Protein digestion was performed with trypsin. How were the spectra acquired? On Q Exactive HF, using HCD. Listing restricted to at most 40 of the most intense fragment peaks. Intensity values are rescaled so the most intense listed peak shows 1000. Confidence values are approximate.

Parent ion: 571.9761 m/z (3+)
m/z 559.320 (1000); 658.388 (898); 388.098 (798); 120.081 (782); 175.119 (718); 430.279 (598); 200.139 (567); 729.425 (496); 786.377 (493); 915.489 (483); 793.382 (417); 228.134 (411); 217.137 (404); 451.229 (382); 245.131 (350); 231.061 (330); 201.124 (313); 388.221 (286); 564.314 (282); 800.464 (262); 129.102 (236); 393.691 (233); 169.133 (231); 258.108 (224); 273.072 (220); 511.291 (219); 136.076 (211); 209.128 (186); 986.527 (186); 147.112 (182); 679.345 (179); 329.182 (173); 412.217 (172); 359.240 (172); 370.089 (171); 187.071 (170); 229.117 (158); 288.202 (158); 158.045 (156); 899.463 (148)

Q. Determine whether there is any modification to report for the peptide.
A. No, none to report.

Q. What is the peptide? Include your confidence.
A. NLTTVQAADAAVEAAIR
Certainty: 99%

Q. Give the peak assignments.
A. 175.119 y1 +R, 288.202 y2 +I, 359.240 y3 +A, 430.279 y4 +A, 559.320 y5 +E, 658.388 y6 +V, 729.425 y7 +A, 800.464 y8 +A, 915.489 y9 +D, 986.527 y10 +A, 228.134 b2 +NL, 329.182 b3 +T, 412.217 b4-H2O, 511.291 b5-H2O, 200.139 a2, 187.071 int AD, 201.124 int TV, 229.117 int VE, 258.108 int AAD

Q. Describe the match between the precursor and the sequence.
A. The error is +0.4 ppm relative to the theoretical m/z of 571.9758.